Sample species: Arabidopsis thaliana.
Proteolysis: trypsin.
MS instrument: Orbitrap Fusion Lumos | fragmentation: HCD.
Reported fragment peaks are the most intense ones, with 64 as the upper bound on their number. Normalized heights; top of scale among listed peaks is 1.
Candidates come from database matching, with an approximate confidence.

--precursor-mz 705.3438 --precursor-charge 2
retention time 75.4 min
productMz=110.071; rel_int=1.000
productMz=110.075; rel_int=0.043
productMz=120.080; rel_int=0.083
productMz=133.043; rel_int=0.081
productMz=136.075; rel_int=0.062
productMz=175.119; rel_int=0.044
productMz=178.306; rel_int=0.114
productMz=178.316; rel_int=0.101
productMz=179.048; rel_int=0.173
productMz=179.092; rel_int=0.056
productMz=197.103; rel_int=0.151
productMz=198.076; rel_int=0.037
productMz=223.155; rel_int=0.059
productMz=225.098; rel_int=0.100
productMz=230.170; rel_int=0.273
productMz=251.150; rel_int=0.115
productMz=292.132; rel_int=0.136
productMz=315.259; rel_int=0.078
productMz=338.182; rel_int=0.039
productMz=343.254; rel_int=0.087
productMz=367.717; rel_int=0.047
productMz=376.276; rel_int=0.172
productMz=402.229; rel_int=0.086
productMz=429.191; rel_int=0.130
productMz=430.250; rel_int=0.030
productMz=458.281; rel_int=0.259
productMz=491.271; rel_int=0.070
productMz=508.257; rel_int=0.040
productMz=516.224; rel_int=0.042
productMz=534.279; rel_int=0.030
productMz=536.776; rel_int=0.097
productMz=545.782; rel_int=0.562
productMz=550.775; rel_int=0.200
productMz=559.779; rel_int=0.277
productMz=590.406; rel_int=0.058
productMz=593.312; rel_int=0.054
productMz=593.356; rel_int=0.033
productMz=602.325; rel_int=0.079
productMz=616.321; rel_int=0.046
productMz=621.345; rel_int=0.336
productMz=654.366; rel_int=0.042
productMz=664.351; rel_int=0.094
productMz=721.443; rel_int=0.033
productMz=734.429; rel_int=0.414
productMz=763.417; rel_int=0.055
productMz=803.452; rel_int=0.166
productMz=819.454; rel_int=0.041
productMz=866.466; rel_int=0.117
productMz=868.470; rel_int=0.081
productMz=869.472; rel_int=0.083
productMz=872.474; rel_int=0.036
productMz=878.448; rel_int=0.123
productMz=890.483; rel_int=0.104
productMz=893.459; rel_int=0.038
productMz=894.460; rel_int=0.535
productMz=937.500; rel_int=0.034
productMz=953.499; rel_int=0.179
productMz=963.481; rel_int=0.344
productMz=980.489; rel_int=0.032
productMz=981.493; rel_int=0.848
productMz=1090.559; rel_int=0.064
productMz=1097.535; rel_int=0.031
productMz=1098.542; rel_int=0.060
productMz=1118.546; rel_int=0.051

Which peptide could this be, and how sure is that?
* (+229.16)-IDYLC(+57.02)SHLC(+57.02) (confidence 99%)

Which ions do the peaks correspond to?
ion	m/z
y1	179.048
y2	292.132
y3	429.191
y4	516.224
b1	343.254
b2	458.281
b3	621.345
b4	734.429
b5	894.460
b6	981.493
b7	1118.546
b7++	559.779
b8++	616.321
b6-H2O	963.481
b7-H2O++	550.775
a1	315.259
a3	593.356
a5	866.466
a6	953.499
a7	1090.559
int. SH-CO	197.103
int. HL-CO	223.155
int. SH	225.098
int. HL	251.150
int. SHL	338.182
immonium H	110.071
immonium C(cam)	133.043
immonium Y	136.075
whole tag	230.170

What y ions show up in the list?
y1, y2, y3 and y4.

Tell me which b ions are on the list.
b1, b2, b3, b4, b5, b6, b7 and b8.

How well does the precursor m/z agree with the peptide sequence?
The calculated m/z is 705.3414, so the error is +3.4 ppm.

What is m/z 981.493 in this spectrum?
At m/z 981.493: b6, corresponding to the first 6 residues (IDYLCS), charge 1+.